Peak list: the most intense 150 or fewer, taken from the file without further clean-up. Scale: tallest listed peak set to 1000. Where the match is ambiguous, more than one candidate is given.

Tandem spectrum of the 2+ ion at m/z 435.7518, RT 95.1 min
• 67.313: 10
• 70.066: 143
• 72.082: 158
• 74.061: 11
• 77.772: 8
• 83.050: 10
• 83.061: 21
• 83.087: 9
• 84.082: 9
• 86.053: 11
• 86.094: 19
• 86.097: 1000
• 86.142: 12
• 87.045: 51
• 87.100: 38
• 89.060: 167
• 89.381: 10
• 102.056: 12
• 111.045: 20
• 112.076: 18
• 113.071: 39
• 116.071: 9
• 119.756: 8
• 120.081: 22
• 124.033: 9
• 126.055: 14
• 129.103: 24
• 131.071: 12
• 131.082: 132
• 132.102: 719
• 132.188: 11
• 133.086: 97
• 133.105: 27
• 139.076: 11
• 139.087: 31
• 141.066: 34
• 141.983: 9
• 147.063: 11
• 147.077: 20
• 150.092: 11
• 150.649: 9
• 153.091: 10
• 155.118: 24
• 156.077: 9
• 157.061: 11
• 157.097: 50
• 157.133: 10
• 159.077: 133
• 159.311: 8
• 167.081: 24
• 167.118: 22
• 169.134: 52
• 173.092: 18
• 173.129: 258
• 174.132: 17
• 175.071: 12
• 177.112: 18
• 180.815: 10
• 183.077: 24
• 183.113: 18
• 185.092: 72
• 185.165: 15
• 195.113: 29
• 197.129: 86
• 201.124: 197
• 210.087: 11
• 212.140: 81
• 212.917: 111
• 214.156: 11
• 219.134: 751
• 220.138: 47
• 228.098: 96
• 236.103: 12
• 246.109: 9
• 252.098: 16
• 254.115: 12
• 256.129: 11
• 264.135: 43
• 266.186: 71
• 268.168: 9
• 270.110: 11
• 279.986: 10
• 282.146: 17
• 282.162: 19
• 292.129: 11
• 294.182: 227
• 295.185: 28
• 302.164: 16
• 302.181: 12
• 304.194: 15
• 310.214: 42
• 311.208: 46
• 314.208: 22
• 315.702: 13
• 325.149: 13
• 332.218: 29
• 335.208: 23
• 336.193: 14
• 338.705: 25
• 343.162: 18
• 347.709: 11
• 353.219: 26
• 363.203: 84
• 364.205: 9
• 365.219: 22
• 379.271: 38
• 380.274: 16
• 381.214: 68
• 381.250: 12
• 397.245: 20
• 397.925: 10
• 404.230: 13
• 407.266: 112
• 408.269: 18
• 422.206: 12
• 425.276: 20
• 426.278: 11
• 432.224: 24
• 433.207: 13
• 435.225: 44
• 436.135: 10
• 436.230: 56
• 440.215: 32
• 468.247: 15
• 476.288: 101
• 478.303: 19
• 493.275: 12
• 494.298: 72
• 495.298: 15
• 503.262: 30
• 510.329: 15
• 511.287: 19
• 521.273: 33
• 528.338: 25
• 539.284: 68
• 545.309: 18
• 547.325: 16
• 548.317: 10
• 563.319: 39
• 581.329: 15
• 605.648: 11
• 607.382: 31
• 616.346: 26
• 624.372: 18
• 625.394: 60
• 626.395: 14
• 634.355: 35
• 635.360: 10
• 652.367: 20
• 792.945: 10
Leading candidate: ASSPPVLSL [confident]
Elemental formula: C39H67N9O13
Monoisotopic mass: 869.4858 Da
Error: +3.7 ppm
Explained intensity: 67%
Cleavages seen: 7 of 8
From protein: Abnormal spindle-like microcephaly-associated protein (ASPM, Q8IZT6)
Location: 33-41
Order taken from the database: A1-S2
Peak labels:
* 70.066 = Imm-P
* 72.082 = Imm-V
* 86.097 = Imm-L/I
* 87.100 = Imm-L/I isotope
* 131.082 = a2
* 132.102 = y1
* 133.105 = y1 isotope
* 141.066 = b2-H2O
* 147.077 = internal-SS-CO
* 157.061 = internal-SS-H2O
* 157.097 = internal-SP-CO
* 159.077 = b2
* 167.081 = internal-SP-H2O
* 167.118 = internal-PP-CO
* 169.134 = internal-PV-CO
* 175.071 = internal-SS
* 185.092 = internal-SP
* 195.113 = internal-PP
* 197.129 = internal-PV
* 201.124 = y2-H2O
* 219.134 = y2
* 220.138 = y2 isotope
* 228.098 = b3-H2O
* 246.109 = b3
* 264.135 = internal-SPP-H2O
* 282.146 = internal-SPP
* 294.182 = internal-PPV
* 295.185 = internal-PPV isotope
* 310.214 = internal-PVL
* 314.208 = y3-H2O
* 325.149 = b4-H2O
* 332.218 = y3
* 343.162 = b4
* 381.214 = internal-SPPV
* 397.245 = internal-PVLS
* 407.266 = internal-PPVL
* 408.269 = internal-PPVL isotope
* 422.206 = b5-H2O
* 440.215 = b5
* 494.298 = internal-PPVLS
* 495.298 = internal-PPVLS isotope
* 510.329 = y5-H2O
* 511.287 = a6
* 521.273 = b6-H2O
* 528.338 = y5
* 539.284 = b6
* 607.382 = y6-H2O
* 624.372 = a7
* 625.394 = y6
* 626.395 = y6 isotope
* 634.355 = b7-H2O
* 635.360 = b7-H2O isotope
* 652.367 = b7

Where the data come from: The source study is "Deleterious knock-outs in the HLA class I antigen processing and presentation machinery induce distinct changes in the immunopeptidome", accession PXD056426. This one is from Homo sapiens. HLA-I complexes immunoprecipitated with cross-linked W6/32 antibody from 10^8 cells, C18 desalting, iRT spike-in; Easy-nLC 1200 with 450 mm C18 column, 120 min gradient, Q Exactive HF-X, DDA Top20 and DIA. Conditions of this sample: strain: HAP1; material: cultured cells; extract: HLA class I immunopeptides (W6/32 immunoprecipitation). Digestion protocol: none (no protease). Fragmentation | HCD.